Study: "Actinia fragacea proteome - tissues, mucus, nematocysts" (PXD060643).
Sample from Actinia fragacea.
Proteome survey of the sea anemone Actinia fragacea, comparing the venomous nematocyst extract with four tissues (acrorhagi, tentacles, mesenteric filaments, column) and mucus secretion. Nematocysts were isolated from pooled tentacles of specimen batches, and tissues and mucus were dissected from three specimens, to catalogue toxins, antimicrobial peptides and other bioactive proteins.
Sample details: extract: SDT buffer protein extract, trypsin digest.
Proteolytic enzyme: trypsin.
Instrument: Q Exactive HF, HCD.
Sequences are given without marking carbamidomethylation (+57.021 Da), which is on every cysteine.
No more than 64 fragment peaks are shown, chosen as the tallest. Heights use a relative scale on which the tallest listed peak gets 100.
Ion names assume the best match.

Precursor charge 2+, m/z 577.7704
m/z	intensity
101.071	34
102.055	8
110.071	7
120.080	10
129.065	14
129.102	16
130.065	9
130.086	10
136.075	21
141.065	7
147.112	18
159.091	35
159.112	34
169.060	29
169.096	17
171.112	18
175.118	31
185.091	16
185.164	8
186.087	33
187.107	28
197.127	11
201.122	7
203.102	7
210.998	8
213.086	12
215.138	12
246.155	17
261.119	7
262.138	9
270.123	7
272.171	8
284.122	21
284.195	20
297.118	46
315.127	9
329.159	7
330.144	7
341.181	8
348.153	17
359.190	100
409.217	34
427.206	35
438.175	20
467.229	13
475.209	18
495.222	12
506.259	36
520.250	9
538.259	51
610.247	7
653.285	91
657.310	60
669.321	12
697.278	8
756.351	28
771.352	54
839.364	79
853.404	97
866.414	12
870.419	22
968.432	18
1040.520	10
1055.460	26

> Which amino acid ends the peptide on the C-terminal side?
It is lysine (K).

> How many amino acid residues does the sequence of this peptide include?
The peptide has 10 residues.

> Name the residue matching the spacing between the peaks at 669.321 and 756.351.
The distance between the peaks is 87.030, which fits the residue mass of serine (S), 87.032.

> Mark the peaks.
y1 147.112; y2 262.138; y3 359.190; y4 506.259; y5 669.321; y6 756.351; y7 853.404; y7²⁺ 427.206; y8 968.432; y9 1055.460; b2 187.107; y1-H2O 129.102; y1-NH3 130.086; y3-H2O 341.181; b2-H2O 169.096; b3-H2O 284.122; a2 159.112; internal PSY-H2O 330.144; internal PSY 348.153; internal PSYF 495.222; F immonium 120.080; Y immonium 136.075

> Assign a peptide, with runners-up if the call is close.
VSDPSYFPDK
Reliability: 99%

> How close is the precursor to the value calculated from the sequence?
The deviation from the calculated m/z of 577.7719 is -2.5 ppm.

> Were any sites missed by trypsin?
No site was missed.